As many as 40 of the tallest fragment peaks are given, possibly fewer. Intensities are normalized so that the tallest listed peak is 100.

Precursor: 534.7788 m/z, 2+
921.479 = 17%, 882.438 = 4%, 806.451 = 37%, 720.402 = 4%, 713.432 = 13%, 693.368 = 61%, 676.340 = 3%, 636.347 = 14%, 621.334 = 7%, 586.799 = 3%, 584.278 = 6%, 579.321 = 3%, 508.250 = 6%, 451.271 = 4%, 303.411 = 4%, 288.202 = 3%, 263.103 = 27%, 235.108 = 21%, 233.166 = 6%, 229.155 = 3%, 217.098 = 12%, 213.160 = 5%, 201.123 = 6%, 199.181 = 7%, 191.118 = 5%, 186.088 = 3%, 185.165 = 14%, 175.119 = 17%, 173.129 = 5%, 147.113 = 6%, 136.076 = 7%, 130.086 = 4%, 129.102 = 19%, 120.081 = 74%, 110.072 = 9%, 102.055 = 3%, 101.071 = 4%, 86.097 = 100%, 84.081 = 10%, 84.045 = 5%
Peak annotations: y1 at 175.119 | y2 at 288.202 | y3 at 451.271 | y4 at 579.321 | y5 at 636.347 | y6 at 693.368 | y7 at 806.451 | y8 at 921.479 | b2 at 263.103 | y6-NH3 at 676.340 | a2 at 235.108 | int GQ at 186.088 | Imm-Q-NH3 at 84.045 | Imm-L/I at 86.097 | Imm-Q at 101.071 | Imm-F at 120.081 | Imm-Y at 136.076
Best candidate: FDLGGQYLR
Est. probability: 0.99
Elemental formula: C49H73N13O14; Theoretical neutral mass: 1067.5400 Da; Matched intensity: 71%; Backbone bonds with an ion: 8 of 8; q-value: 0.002; Protein: Poly(U)-binding-splicing factor PUF60 (PUF60, Q9UHX1); Organism: Homo sapiens; Precursor neutral mass: 1067.543 Da

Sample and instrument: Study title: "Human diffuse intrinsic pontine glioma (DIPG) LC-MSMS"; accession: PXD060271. Sample from Homo sapiens. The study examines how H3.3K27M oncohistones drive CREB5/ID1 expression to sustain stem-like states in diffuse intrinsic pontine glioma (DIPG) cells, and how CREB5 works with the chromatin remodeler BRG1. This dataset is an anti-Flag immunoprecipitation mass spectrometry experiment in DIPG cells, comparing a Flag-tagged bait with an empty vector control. Recorded for this sample: material: cells; extract: anti-Flag immunoprecipitation. Proteolysis: trypsin. Spectra from Q Exactive HF, fragmentation method HCD.